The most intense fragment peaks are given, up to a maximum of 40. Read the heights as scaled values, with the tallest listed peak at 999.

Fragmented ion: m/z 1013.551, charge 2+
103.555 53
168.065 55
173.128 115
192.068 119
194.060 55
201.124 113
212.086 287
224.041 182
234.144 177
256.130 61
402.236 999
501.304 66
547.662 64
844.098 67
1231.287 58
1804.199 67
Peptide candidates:
#1 SLSINSVNGQGLNQIVPASK (confidence 0.60)
Neutral mass: 2025.087 Da
Peak labels: 173.128 is a(2) | 201.124 is b(2) | 234.144 is y(2) | 256.130 is internal-PAS | 402.236 is y(4) | 501.304 is y(5)

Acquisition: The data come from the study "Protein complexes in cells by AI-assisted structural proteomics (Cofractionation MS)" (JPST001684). The biological source of the sample is Bacillus subtilis subsp. subtilis str. 168. Sample details: strain: 168. The sample was digested using trypsin. The experiment used Q Exactive as its mass spectrometer.